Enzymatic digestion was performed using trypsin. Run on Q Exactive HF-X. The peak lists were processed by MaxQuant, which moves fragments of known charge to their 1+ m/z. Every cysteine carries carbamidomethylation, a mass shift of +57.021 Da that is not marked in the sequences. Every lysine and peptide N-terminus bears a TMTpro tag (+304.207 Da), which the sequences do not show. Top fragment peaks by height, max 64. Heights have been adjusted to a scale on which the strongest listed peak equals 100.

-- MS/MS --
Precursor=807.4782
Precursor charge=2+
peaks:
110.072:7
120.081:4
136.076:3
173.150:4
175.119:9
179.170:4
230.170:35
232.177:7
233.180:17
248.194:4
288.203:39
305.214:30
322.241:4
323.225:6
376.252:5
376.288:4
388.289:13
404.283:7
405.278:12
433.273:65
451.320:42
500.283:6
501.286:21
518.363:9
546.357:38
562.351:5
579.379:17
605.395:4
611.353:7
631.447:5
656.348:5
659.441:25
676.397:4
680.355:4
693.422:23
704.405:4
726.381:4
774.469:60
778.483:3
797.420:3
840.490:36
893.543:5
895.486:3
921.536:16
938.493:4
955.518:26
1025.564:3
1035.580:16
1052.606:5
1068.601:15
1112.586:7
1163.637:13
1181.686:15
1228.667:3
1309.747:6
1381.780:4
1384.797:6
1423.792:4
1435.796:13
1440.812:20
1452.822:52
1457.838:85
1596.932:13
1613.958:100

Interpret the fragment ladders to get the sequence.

With a charge of 2+, the precursor at m/z 807.4782 amounts to 1612.942 Da as a neutral molecule.

y series (read from the C-terminus; start 19.018, water plus a proton):
y1 451.320: +432.302 = K(+304.21)
y2 579.379: +128.059 = Q
y3 693.422: +114.043 = N
y4 840.490: +147.068 = F
y5 955.518: +115.028 = D
y6 1068.601: +113.083 = L/I
y7 1181.686: +113.085 = L/I
Remainder from the last y ion to MH+: 432.26 = Q with the terminal +304.21

Series: b; read from: N-terminus; start: a proton (1.007):
b1 433.273: +432.266 = Q with the terminal +304.21
b2 546.357: +113.084 = L/I
b3 659.441: +113.084 = L/I
b4 774.469: +115.028 = D
b5 921.536: +147.067 = F
b6 1035.580: +114.044 = N
b7 1163.637: +128.057 = Q
Final b -> MH+ less water: 432.30 = K(+304.21)

The sequence assigned to this spectrum is QLLDFNQK, and its computed mass is 1612.943 Da. The mass differences alone cannot distinguish L from I.

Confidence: secure
Interpreted peaks:
mz,ion
1613.96,prec
433.27,b1
774.47,b4
451.32,y1
546.36,b2
840.49,y4
305.21,whole tag
955.52,y5
659.44,b3
693.42,y3
579.38,y2
1035.58,b6
921.54,b5
1068.60,y6
1181.69,y7
1163.64,b7
405.28,a1
518.36,a2
893.54,a5
631.45,a3
562.35,y2-NH3
120.08,imm F
938.49,y5-NH3
676.40,y3-NH3